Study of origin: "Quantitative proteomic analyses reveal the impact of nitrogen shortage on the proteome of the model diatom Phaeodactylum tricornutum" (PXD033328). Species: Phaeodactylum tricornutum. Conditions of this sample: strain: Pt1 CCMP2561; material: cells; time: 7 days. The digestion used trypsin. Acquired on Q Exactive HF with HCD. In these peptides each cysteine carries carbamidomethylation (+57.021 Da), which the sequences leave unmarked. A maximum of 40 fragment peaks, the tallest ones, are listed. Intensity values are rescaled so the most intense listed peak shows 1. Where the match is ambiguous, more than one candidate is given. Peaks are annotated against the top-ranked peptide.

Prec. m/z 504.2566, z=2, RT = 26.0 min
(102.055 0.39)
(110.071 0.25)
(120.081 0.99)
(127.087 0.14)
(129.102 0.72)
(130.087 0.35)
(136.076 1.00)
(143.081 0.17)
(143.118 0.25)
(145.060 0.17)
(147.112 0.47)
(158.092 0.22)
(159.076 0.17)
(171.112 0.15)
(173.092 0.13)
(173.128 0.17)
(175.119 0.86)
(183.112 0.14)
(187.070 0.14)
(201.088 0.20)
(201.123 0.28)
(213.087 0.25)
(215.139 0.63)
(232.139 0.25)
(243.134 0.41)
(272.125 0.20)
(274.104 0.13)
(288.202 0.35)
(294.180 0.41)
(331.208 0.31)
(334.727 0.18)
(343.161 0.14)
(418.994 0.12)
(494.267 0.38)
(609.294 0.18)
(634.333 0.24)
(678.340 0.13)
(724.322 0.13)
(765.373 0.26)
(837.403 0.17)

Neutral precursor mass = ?
From (m/z − 1.00728) × 2 we get 1006.499 Da.

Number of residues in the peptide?
9 residues long.

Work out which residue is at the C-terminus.
K, that is, lysine.

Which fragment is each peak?
* 147.112 = y1 +K
* 294.180 = y2 +F
* 765.373 = y7
* 243.134 = b2 +LE
* 129.102 = y1-H2O
* 130.087 = y1-NH3
* 215.139 = a2
* 272.125 = internal EAA
* 343.161 = internal AAEA
* 102.055 = Imm-E
* 120.081 = Imm-F

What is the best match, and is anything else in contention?
LEAAEAEFK (0.99)

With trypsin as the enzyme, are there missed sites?
Missed sites: 0.